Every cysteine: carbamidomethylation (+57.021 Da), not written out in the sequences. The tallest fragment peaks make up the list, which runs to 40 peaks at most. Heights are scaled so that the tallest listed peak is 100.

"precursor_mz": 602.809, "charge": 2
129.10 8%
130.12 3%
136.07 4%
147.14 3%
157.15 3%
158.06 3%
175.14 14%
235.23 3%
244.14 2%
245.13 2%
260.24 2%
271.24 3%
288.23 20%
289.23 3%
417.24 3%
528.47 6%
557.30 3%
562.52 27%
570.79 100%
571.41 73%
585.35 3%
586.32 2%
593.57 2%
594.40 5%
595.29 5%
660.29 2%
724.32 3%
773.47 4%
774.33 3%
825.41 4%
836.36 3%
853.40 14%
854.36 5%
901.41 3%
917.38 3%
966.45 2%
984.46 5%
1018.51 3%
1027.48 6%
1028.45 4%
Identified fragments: 175.14 y1, 288.23 y2, 417.24 y3, 660.29 y5, 773.47 y6, 901.41 y7, 917.38 b7, 157.15 y1-H2O, 158.06 y1-NH3, 271.24 y2-NH3, 129.10 a1
Match: RM[Oxidation]QLNEELR
Chance of being right: 99%
Chemical formula: C48H85N17O17S | Explained intensity: 18% | Backbone bonds with an ion: 6 of 8 | Protein's organism: Escherichia coli | Precursor neutral mass: 1203.603 Da | Residues the ladder does not order: R1-M2, N5-E6

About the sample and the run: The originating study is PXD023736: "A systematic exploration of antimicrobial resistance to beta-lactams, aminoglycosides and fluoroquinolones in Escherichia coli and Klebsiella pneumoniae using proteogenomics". This one is from Escherichia coli. Protein digestion was performed with trypsin. Instrument and fragmentation method: Orbitrap Fusion Lumos, HCD. Low-resolution MS/MS; allow 0.5 m/z on fragment masses.